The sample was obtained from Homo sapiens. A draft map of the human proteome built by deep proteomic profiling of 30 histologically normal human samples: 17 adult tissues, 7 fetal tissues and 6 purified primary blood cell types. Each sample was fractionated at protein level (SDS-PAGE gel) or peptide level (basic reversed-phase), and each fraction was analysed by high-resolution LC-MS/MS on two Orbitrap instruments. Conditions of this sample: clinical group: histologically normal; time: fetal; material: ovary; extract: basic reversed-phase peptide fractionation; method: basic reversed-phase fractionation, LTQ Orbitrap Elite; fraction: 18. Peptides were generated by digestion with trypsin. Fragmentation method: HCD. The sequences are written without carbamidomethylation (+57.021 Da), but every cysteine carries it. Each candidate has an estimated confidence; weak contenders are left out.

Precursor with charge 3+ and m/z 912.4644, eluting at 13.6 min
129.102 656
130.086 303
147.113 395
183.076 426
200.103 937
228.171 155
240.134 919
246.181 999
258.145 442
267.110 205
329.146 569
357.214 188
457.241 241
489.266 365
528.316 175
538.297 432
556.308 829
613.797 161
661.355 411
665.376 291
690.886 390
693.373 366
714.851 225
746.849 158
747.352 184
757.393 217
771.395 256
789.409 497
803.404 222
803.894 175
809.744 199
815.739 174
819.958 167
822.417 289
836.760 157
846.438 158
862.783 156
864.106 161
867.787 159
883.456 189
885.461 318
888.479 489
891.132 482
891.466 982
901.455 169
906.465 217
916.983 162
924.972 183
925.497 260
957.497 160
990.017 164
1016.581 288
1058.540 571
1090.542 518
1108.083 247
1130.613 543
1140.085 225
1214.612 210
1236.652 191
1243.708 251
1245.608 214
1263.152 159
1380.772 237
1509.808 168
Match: AQEKVHEM[+15.9949]EKEHLNKVQTANEVK
How sure: near certain, 99%
Other candidates: none close
Molecular formula: C115H191N35O40S; Theoretical neutral mass: 2734.3708 Da; Share of listed intensity explained: 82%; Bonds covered: 17 of 22; Source protein: Kinesin-1 heavy chain (KIF5B, P33176); Protein positions: 676-698; Protein's organism: Homo sapiens; Measured neutral mass: 2734.371 Da; Order not fixed by the main ion series: A1-Q2, M8-K10, T18-A19, N20-E21
Annotation: 129.102 y1-H2O, 130.086 y1-NH3, 147.113 y1, 183.076 b2-NH3, 200.103 b2, 228.171 y2-H2O, 240.134 EK-H2O internal, 246.181 y2, 258.145 EK internal, 267.110 HE internal, 329.146 b3, 357.214 y3-H2O, 457.241 b4, 489.266 y4, 528.316 a5, 538.297 b5-H2O, 556.308 b5, 613.797 b10^2, 661.355 y6, 665.376 a6, 690.886 y12^2, 693.373 b6, 746.849 b12^2, 747.352 b12^2 M+1, 771.395 y7-H2O, 789.409 y7, 803.404 b13^2, 822.417 b7, 888.479 y8, 891.132 prec-CH4SO^3, 891.466 prec-CH4SO^3 M+1, 906.465 prec-H2O^3, 925.497 y16-CH4SO^2, 957.497 y16^2, 1016.581 y9, 1058.540 y18-CH4SO^2, 1090.542 y18^2, 1108.083 y19-CH4SO^2, 1130.613 y10, 1140.085 y19^2, 1243.708 y11, 1245.608 b21^2, 1380.772 y12, 1509.808 y13